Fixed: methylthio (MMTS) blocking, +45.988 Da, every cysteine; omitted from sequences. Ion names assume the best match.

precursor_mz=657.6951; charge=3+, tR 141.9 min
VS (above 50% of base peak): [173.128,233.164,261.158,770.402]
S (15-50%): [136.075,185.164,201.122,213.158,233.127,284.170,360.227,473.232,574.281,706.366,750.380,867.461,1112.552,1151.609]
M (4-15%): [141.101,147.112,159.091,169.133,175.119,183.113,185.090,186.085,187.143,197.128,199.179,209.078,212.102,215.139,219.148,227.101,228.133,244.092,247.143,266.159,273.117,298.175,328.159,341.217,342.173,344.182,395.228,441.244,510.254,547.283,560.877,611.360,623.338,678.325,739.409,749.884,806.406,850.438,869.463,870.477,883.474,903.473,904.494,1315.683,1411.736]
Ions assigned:
136.08: imm Y
147.11: y1
233.16: a2
261.16: b2
266.16: y2-H2O
284.17: y2
298.18: LSP internal
360.23: b3
706.37: y12²⁺
739.41: y6
749.88: y13²⁺
850.44: y7-NH3
867.46: y7
1151.61: y10
1411.74: y12
Matches:
#1 FLVLSPYGNLQNDLIHK: almost certain
Modifications: none
Molecular formula: C92H143N23O25
Monoisotopic mass: 1970.0625 Da
Share of listed intensity explained: 37%
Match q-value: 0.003
Protein: 26S proteasome regulatory subunit RPN5 (RPN5, Q12250)
Neutral mass: 1970.063 Da
Specificity: one end was not made by the enzyme

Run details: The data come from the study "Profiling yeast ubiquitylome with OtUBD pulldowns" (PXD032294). The sample comes from Saccharomyces cerevisiae. Sample details: material: whole cell lysate, affinity pulldown eluate; medium: YPD; time: mid-exponential phase. Digestion of the proteins employed trypsin. Data were collected on Q Exactive.